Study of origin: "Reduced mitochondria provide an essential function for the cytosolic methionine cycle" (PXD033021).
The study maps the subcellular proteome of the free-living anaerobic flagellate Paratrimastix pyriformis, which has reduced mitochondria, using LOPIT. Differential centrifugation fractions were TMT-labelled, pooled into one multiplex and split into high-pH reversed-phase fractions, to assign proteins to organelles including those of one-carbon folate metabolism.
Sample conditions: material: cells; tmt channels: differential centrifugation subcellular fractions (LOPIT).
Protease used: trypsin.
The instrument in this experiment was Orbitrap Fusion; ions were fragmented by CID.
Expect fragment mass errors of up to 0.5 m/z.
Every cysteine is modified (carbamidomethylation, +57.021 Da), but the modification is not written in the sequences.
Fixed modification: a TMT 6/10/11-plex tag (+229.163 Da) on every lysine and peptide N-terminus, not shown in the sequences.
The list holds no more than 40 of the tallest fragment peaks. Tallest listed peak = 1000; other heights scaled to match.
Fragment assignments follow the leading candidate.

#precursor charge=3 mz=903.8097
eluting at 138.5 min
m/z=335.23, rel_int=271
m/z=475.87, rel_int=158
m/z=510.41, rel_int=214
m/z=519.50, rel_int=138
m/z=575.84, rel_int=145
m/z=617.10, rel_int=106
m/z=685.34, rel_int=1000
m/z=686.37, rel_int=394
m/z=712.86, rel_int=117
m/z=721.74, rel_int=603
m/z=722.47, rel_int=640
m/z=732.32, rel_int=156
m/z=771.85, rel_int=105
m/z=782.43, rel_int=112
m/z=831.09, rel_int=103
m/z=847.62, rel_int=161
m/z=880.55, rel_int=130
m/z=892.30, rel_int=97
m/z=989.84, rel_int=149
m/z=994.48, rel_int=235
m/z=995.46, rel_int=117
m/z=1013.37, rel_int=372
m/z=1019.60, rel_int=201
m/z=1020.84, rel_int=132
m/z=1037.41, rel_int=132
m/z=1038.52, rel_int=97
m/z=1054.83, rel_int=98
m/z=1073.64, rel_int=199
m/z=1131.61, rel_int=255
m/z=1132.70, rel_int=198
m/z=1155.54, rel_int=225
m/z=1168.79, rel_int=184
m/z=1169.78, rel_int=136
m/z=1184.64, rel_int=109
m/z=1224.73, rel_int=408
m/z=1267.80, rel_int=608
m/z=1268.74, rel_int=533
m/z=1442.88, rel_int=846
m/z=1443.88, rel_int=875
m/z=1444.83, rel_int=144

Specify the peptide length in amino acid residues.
Length: 23 residues.

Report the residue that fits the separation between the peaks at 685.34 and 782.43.
Observed difference: 97.09. Matching residue: proline (P). Residue mass: 97.05.

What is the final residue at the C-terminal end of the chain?
R, that is, arginine.

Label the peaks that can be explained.
y6+: 732.32
y7+: 847.62
y8+: 994.48
y9+: 1131.61
y10++: 617.10
y12+: 1442.88
y12++: 721.74
y13++: 771.85
y15++: 880.55
y18++: 1013.37
b5+: 685.34
b6+: 782.43
b9++: 519.50
b10+: 1168.79
b11+: 1267.80
b17++: 989.84
b20++: 1155.54
b9-H2O+: 1019.60
b8++ or y12-H2O+++: 475.87
b5+ isotope: 686.37
y8+ isotope: 995.46
y9+ isotope: 1132.70
b10+ isotope: 1169.78
b11+ isotope: 1268.74
y12+ isotope: 1443.88

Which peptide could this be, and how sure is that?
IVGGEPPASMVPLTHFDESDLLR
Conf.: 99%